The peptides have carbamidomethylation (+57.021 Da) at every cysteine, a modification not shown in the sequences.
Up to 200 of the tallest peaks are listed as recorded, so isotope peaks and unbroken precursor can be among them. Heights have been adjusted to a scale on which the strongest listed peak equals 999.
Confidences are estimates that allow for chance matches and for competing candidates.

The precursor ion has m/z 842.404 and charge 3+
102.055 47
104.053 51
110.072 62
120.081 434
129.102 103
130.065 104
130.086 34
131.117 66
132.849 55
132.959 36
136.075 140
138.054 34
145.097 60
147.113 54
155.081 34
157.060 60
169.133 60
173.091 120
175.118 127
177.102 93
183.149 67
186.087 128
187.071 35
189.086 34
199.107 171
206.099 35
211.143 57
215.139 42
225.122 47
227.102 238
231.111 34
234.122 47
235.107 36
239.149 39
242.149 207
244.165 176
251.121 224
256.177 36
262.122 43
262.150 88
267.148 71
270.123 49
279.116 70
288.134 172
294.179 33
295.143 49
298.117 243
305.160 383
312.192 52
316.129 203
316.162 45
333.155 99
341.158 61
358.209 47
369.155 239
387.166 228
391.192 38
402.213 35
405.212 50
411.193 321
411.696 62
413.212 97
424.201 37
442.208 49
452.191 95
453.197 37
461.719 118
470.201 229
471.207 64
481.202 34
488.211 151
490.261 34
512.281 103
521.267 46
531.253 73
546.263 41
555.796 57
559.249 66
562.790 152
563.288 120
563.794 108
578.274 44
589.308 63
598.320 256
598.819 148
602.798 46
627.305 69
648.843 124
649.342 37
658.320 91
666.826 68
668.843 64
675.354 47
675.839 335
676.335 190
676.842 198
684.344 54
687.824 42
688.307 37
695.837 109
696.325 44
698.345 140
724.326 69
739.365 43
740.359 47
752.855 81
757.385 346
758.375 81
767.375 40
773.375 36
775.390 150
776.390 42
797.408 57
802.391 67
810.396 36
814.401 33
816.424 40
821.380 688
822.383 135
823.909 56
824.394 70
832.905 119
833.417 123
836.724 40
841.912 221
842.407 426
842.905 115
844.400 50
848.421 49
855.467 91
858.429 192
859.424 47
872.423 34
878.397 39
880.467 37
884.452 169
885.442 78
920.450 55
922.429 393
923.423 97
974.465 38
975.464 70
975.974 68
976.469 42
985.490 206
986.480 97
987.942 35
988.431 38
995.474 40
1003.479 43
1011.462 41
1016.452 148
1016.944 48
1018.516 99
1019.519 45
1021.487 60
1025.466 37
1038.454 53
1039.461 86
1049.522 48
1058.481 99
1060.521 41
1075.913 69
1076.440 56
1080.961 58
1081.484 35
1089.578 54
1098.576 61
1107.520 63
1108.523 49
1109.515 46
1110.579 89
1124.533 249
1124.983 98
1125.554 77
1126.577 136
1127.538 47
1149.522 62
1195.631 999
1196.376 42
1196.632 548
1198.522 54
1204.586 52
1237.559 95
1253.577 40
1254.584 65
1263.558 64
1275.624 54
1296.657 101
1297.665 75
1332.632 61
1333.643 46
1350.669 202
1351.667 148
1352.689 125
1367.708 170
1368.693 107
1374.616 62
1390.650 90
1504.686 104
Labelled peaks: 102.055 [E immonium]; 104.053 [M immonium]; 110.072 [H immonium]; 136.075 [Y immonium]; 175.118 [y1]; 225.122 [b2-NH3]; 242.149 [b2]; 262.150 [y2]; 391.192 [y3]; 405.212 [b3]; 411.193 [y7²⁺]; 411.696 [y7²⁺ isotope]; 461.719 [y8²⁺]; 490.261 [y4]; 602.798 [b10²⁺]; 695.837 [b12²⁺]; 724.326 [y6]; 739.365 [b6-NH3]; 752.855 [b13²⁺]; 757.385 [y7-CH4SO]; 802.391 [b14²⁺]; 821.380 [y7]; 822.383 [y7 isotope]; 836.724 [p-NH3³⁺]; 842.407 [p³⁺]; 844.400 [b15-NH3²⁺]; 855.467 [b7]; 858.429 [y8-CH4SO]; 859.424 [y8-CH4SO isotope]; 922.429 [y8]; 1003.479 [y9-H2O]; 1018.516 [b8]; 1019.519 [b8 isotope]; 1021.487 [y9]; 1089.578 [b9]; 1204.586 [b10]; 1275.624 [b11]; 1390.650 [b12]; 1504.686 [b13]
Proposed peptide: LQYLTHVYADADNVTPSM(ox)VESR, good
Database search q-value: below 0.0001
From protein: AB hydrolase-1 domain-containing protein (AXG93_3988s1140, A0A176VLS5)
Species: Marchantia polymorpha
Precursor neutral mass: 2524.190 Da

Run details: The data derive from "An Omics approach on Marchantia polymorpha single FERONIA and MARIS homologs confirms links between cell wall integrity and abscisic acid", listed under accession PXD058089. Sample: Marchantia polymorpha. Sample details: run type: fraction series; material: thallus with rhizoids; pooled conditions: Tak-1, Tak-2, Mpfer-1, Mpmri-1; extract: strong cation exchange fractionation; fraction: SCX fraction 8. The digesting enzyme was trypsin. Fragmentation was carried out by HCD, with Q Exactive Plus as the instrument.